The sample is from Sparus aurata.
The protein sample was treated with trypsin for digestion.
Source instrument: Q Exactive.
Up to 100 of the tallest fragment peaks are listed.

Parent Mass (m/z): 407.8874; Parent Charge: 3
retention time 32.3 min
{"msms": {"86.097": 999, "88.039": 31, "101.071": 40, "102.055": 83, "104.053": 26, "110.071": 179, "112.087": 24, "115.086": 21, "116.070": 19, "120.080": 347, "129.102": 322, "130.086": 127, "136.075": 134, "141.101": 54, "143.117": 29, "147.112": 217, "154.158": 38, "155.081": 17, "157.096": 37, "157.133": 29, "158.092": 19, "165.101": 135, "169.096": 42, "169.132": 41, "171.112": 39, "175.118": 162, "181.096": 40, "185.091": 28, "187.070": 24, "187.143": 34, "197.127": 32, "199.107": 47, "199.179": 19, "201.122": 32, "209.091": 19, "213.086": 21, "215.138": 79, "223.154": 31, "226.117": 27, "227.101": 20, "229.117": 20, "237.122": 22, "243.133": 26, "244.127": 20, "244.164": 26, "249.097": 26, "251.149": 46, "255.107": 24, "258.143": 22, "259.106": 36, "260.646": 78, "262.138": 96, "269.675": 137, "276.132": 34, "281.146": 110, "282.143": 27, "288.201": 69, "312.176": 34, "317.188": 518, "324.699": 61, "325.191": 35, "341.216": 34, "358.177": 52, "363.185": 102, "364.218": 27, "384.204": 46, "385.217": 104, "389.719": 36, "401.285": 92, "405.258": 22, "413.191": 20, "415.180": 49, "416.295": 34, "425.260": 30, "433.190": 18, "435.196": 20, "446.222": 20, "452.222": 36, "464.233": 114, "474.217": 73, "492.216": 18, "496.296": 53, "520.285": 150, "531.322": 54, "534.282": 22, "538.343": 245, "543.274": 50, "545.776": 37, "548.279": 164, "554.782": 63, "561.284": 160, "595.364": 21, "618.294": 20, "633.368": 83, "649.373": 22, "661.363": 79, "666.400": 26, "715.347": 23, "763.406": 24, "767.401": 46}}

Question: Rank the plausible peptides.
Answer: IDRYLPTTDK (confident, 99%)

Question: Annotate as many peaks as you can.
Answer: 147.112 = y(1), 262.138 = y(2), 363.185 = y(3), 464.233 = y(4), 561.284 = y(5), 281.146 = y(5)²⁺, 554.782 = y(9)²⁺, 229.117 = b(2), 385.217 = b(3), 548.279 = b(4), 661.363 = b(5), 129.102 = y(1)-H2O, 130.086 = y(1)-NH3, 244.127 = y(2)-H2O, 446.222 = y(4)-H2O, 543.274 = y(5)-H2O, 545.776 = y(9)-H2O²⁺, 201.122 = a(2), 520.285 = a(4), 633.368 = a(5), 415.180 = int PTTD, 435.196 = int DRY, 86.097 = imm(L/I), 88.039 = imm(D), 112.087 = imm(R-NH3), 136.075 = imm(Y)

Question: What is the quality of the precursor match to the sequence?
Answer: The calculated value is m/z 407.8873, and the resulting error is +0.2 ppm.

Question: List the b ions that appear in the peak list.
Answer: b2, b3, b4 and b5.

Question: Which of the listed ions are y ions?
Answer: y1, y2, y3, y4, y5 and y9.

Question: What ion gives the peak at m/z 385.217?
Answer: m/z 385.217 is due to b(3), that is, the first 3 residues (IDR), charge 1+.